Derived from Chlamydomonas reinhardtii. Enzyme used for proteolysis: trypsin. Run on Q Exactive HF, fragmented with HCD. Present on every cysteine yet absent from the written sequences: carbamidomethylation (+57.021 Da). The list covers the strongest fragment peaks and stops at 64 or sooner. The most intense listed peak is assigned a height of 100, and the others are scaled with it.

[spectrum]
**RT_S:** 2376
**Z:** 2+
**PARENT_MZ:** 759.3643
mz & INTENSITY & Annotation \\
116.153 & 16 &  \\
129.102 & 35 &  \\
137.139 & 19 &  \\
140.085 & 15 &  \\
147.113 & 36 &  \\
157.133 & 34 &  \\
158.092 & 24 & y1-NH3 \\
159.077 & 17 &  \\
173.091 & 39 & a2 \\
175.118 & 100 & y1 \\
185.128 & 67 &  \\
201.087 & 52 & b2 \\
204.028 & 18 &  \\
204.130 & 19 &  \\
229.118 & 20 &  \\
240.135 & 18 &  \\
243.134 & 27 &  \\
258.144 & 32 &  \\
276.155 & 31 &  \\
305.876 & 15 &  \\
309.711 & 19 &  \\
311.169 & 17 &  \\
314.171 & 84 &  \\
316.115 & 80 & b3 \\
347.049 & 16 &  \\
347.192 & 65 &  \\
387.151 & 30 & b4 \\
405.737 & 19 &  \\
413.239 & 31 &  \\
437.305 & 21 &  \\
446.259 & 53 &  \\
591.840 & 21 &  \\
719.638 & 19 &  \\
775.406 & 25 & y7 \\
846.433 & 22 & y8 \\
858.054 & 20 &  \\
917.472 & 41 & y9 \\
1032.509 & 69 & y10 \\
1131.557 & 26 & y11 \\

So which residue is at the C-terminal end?
R = arginine.

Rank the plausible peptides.
AEDAVDAAAASNEKR (high)

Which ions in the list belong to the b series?
b2, b3 and b4.

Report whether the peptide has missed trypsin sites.
After K14; 1 in total.

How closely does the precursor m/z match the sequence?
The calculated value is m/z 759.3632, and the resulting error is +1.5 ppm.